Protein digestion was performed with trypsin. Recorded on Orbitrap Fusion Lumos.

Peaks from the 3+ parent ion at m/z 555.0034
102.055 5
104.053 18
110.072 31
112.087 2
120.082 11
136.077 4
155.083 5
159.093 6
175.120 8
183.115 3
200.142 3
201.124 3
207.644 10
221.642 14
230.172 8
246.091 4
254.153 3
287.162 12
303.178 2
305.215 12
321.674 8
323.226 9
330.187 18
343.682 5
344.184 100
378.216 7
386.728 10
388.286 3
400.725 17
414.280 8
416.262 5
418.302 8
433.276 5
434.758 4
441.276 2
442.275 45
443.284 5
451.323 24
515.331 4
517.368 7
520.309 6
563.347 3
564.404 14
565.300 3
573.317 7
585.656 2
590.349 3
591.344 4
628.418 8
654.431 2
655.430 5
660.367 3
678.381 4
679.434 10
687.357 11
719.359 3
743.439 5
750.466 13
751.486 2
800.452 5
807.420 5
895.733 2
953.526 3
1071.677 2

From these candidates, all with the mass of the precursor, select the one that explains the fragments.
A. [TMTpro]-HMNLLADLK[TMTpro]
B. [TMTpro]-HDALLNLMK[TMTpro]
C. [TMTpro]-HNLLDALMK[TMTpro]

(A)
Compare the matched b and y ions: 12 for A, 3 for B and 3 for C.

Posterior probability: 99%
Interpreted peaks: 344.18 b3++, 442.28 b1, 110.07 imm H, 451.32 y1, 104.05 imm M, 400.73 b4++, 564.40 y2, 221.64 b1++, 750.47 y4, 305.22 cleaved tag, 287.16 b2++, 687.36 b3, 679.43 y3, 414.28 a1, 573.32 b2, 800.45 b4, 246.09 internal MN